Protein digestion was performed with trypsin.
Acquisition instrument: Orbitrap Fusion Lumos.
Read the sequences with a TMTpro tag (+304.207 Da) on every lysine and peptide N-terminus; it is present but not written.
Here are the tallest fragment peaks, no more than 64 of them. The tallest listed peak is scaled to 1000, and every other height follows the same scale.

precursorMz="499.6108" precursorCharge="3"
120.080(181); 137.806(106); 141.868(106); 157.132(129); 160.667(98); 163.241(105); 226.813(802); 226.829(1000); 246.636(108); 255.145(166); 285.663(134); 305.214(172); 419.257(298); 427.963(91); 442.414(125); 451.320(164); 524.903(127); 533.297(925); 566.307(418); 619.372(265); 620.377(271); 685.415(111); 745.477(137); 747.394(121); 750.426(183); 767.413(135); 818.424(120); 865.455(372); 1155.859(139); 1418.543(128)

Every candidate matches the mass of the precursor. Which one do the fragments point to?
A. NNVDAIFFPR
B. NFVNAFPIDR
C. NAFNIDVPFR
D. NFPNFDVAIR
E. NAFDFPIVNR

Candidate A, NNVDAIFFPR. Count the b and y ions that match: 7 for A, 1 for B, 1 for C, 1 for D and 1 for E.

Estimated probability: 0.99
Identified fragments: 120.080 -> F immonium | 255.145 -> y2-NH3 | 305.214 -> intact tag | 419.257 -> b1 | 533.297 -> b2 | 566.307 -> y4 | 747.394 -> b4 | 750.426 -> y6 | 818.424 -> b5 | 865.455 -> y7